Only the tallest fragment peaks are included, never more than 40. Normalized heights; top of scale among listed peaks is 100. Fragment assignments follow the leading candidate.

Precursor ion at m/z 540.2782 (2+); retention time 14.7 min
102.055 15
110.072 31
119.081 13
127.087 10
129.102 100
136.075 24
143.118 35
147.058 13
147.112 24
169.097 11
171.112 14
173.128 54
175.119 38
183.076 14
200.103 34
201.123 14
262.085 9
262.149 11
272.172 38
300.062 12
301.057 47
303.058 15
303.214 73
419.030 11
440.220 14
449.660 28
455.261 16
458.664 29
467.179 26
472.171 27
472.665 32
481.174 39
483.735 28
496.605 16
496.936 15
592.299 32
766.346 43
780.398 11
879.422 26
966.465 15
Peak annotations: 175.119 -> y1 +R; 303.214 -> y2 +K; 592.299 -> y5 +SSD; 766.346 -> y6 +C(+71.04); 879.422 -> y7 +I; 440.220 -> y7(2+); 966.465 -> y8 +S; 483.735 -> y8(2+); 201.123 -> b2 +IS; 173.128 -> a2
Assignment: ISIC(+71.04)SSDKR
Conf.: 90%
Could also be: n/a
Modifications: propionamide on C4
Formula: C43H78N14O16S
Calculated mass: 1078.5441 Da
Error: -2.1 ppm
Share of listed intensity explained: 32%
Cleavages seen: 6 of 8
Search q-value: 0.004
Organism: Homo sapiens
Measured neutral mass: 1078.542 Da
Order taken from the database: S5-D7

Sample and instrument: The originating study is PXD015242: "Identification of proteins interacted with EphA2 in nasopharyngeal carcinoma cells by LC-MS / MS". Origin (species): Homo sapiens. The sample: strain: 5-8F nasopharyngeal carcinoma cell line; material: cell lysate; health: nasopharyngeal carcinoma; extract: anti-EphA2 co-immunoprecipitate, SDS-PAGE in-gel tryptic digest. Protease: trypsin. Peptides were fragmented with HCD and the spectra were recorded on Q Exactive.